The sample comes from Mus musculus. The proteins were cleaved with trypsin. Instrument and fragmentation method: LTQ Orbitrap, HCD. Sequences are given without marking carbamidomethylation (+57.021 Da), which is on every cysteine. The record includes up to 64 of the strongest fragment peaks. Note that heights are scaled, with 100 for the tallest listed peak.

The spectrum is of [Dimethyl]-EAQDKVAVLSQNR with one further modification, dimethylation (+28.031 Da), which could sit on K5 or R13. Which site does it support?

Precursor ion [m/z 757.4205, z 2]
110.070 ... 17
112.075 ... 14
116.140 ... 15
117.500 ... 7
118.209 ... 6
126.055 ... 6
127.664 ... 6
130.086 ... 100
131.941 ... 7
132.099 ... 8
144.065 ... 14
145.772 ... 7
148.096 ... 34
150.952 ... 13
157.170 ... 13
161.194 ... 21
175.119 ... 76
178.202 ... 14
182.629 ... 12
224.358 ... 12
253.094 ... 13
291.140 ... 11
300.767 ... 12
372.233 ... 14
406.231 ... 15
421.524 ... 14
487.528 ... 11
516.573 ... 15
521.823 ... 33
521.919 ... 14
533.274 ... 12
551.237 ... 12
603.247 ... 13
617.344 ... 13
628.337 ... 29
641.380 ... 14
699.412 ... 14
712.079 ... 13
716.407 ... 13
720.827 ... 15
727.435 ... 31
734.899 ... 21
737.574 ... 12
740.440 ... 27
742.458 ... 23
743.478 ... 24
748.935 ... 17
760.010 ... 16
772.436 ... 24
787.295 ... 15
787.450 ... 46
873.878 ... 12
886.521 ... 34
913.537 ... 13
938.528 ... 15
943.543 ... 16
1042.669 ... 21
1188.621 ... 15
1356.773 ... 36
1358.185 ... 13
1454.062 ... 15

Checked against y1 at 175.119, y7 at 787.450 and y8 at 886.521: K5 fits, no fit for R13. The peptide is [Dimethyl]-EAQDK[Dimethyl]VAVLSQNR, with the modification on K5.

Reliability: 90%
Labelled peaks:
- a1, 130.086
- y1, 175.119
- y9^2, 521.823
- y5, 617.344
- b5, 628.337
- y6, 716.407
- y7, 787.450
- y8, 886.521
- y12, 1356.773